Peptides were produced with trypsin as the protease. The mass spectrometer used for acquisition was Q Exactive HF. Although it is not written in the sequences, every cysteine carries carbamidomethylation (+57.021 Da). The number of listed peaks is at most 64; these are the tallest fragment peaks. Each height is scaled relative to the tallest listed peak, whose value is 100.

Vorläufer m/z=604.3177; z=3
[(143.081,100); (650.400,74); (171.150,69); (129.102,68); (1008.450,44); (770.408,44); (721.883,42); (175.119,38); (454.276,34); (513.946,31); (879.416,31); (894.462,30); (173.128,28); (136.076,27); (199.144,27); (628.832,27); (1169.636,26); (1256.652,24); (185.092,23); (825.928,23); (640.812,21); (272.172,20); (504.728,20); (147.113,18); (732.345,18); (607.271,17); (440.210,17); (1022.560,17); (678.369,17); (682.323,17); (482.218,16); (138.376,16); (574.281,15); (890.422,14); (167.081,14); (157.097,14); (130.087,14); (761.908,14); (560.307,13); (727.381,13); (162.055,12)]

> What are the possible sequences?
AAEPSVSFKEDPVGHIK
Match probability: 0.99

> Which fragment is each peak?
y1-H2O (129.102) | y1-NH3 (130.087) | b2 (143.081) | y1 (147.113) | int VG (157.097) | int PS-H2O (167.081) | int PS (185.092) | y4 (454.276) | y14+++ (513.946) | y11++ (628.832) | y6 (650.400) | y12++ (678.369) | y13++ (721.883) | y14++ (770.408) | y15-H2O++ (825.928) | y8 (894.462) | y9 (1022.560) | y10 (1169.636) | y11 (1256.652)